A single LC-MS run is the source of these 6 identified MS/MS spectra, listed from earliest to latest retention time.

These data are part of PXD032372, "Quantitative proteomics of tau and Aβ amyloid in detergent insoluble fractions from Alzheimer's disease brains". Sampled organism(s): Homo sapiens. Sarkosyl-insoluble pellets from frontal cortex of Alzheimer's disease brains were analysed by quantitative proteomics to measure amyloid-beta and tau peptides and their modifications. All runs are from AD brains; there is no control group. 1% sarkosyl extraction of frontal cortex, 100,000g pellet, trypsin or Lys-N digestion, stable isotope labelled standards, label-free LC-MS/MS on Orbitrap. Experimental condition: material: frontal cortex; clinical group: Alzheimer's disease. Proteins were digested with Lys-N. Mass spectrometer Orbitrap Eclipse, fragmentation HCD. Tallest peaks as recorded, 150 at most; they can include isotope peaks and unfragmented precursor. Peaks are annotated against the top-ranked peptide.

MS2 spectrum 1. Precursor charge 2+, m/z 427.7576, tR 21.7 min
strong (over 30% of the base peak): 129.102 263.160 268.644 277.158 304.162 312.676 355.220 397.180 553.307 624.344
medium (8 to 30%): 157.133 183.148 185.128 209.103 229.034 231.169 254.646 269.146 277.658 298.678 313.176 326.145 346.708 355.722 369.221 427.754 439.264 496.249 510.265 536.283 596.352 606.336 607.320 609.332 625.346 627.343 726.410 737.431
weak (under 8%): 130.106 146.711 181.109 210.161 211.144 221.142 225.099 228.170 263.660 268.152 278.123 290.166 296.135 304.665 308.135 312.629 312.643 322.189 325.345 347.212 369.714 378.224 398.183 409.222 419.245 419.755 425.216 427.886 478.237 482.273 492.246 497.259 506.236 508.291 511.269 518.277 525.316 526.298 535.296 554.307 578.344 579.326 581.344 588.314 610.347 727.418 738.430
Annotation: 277.158 b5^2+ | 624.344 b6 | 312.676 b6^2+ | 553.307 b5 | 397.180 internal TSHA | 304.162 b6-NH3^2+ | 268.644 b5-NH3^2+ | 607.320 b6-NH3 | 231.169 y2 | 627.343 y6 | 254.646 y5-H2O^2+ | 313.176 b6^2+ M+1 | 427.754 p^2+ | 596.352 a6 | 326.145 internal TSH | 606.336 b6-H2O | 625.346 b6 M+1 | 277.658 b5^2+ M+1 | 609.332 y6-H2O | 369.221 b7^2+ | 726.410 y7 | 157.133 internal AI-CO | 209.103 internal HA | 185.128 internal AI | 439.264 y4 | 536.283 b5-NH3 | 269.146 b5-NH3^2+ M+1 | 737.431 b7 | 296.135 internal SHA | 225.099 internal SH | 535.296 b5-H2O | 525.316 a5 | 526.298 y5 | 554.307 b5 M+1 | 304.665 b6-NH3^2+ M+1 | 425.216 internal VTSH | 727.418 y7 M+1 | 268.152 b5-H2O^2+ | 508.291 y5-H2O | 228.170 b2 | 308.135 internal TSH-H2O | 419.245 p-NH3^2+ | 210.161 b2-H2O | 398.183 internal TSHA M+1 | 211.144 b2-NH3 | 181.109 internal HA-CO | 322.189 internal HAI | 278.123 internal SHA-H2O | 738.430 b7 M+1
Call: KVTSHAIV (99%)
Mass error: -1.8 ppm
Intensity explained: 68%
From protein: Neurofilament medium polypeptide (NEFM, P07197)
Protein positions: 902-909

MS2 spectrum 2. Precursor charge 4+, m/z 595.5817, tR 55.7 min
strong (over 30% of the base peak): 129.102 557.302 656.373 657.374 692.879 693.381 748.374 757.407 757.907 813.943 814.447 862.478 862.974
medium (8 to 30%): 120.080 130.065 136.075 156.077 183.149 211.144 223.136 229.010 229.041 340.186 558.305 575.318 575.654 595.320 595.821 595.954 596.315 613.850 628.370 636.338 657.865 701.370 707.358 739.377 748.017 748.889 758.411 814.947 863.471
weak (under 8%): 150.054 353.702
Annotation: 757.407 y13^2+ | 757.907 y13^2+ M+1 | 656.373 b8 | 692.879 y12^2+ | 862.478 y15^2+ | 862.974 y15^2+ M+1 | 657.374 b8 M+1 | 813.943 y14^2+ | 814.447 y14^2+ M+1 | 557.302 b7 | 693.381 y12^2+ M+1 | 758.411 y13^2+ M+2 | 183.149 internal PL-CO | 575.318 y15^3+ | 211.144 internal PL | 748.889 y13-NH3^2+ | 863.471 y15^2+ M+2 | 575.654 y15^3+ M+1 | 814.947 y14^2+ M+2 | 558.305 b7 M+1 | 613.850 y10^2+ | 340.186 internal PLE
Call: KAASAAGVPLEASGEQVRLQRQI (90%)
Mass error: -2.2 ppm
Intensity explained: 66%
From protein: Centrosomal protein of 170 kDa protein B (CEP170B, Q9Y4F5)
Protein positions: 368-390

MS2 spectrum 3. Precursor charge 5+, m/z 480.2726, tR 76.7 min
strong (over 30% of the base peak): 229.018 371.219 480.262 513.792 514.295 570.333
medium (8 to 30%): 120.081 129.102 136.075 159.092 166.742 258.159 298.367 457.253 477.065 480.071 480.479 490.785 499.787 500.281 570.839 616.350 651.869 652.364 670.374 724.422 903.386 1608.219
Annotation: 513.792 y8^2+ | 570.333 y9^2+ | 514.295 y8^2+ M+1 | 371.219 b6^2+ | 570.839 y9^2+ M+1 | 499.787 b9^2+ | 651.869 y10^2+ | 724.422 y6-NH3 | 490.785 b9-H2O^2+ | 136.075 immonium Y | 159.092 immonium W
Call: KRVIEDLSGPYIWVPARERL (90%)
Mass error: -2.6 ppm
Intensity explained: 56%
From protein: Disks large homolog 4 (DLG4, P78352)
Protein positions: 705-724

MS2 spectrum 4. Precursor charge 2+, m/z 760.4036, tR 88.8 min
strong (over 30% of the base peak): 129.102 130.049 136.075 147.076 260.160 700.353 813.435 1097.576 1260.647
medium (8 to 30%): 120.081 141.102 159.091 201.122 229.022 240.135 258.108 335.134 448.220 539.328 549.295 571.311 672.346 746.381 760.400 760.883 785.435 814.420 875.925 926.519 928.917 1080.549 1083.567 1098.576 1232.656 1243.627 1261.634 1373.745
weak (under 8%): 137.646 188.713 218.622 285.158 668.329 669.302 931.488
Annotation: 147.076 y1 | 136.075 immonium Y | 260.160 y2 | 130.049 y1-NH3 | 1097.576 b10 | 813.435 b7 | 1260.647 b11 | 700.353 b6 | 926.519 b8 | 760.400 p^2+ | 549.295 b10^2+ | 1098.576 b10 M+1 | 1373.745 b12 | 335.134 internal NGY | 1243.627 b11-NH3 | 1080.549 b10-NH3 | 571.311 b5 | 448.220 internal INGY | 1232.656 a11 | 785.435 a7 | 240.135 b2-H2O | 931.488 y8-H2O | 285.158 internal ING
Call: KEEALELINGYIQ (99%)
Mass error: -0.2 ppm
Intensity explained: 74%
From protein: Peptidyl-prolyl cis-trans isomerase NIMA-interacting 1 (PIN1, Q13526)
Protein positions: 82-94

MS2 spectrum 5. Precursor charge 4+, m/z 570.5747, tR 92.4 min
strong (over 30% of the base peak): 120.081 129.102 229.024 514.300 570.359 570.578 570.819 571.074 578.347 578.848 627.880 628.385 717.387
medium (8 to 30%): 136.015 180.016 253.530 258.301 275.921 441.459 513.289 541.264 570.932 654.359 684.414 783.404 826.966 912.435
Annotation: 627.880 y11^2+ | 578.347 y10^2+ | 628.385 y11^2+ M+1 | 514.300 y9^2+ | 578.848 y10^2+ M+1 | 654.359 b6 | 684.414 y12^2+ | 783.404 b7 | 912.435 b8 | 541.264 b5
Call: (ac)-AERAALEELVKLQGERVRGL (90%)
Mass error: -2.6 ppm
Intensity explained: 39%
From protein: Histidine--tRNA ligase, cytoplasmic (HARS1, P12081)
Protein positions: 2-21

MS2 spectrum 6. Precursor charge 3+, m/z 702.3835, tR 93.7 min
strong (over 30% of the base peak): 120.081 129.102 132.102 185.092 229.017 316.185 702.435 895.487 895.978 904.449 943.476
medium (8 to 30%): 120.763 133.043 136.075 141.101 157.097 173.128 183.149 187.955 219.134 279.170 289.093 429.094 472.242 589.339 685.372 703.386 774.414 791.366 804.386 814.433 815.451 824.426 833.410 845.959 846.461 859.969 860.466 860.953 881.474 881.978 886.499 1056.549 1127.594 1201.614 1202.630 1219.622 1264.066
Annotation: 120.081 immonium F | 316.185 y3 | 895.487 b16^2+ | 132.102 y1 | 859.969 b15^2+ | 685.372 b6-NH3 | 1201.614 b11 | 219.134 y2 | 860.466 b15^2+ M+1 | 886.499 b8 | 1219.622 y11
Call: KFAQLNLAAEDTRLFAPSI (90%)
Mass error: -1.4 ppm
Intensity explained: 32%
From protein: Contactin-2 (CNTN2, Q02246)
Protein positions: 223-241
Probably mixed in: KVESLQEEIAFL (2+), giving 279.170 y2 | 814.433 b7 | 943.476 b8 | 1056.549 b9 | 1127.594 b10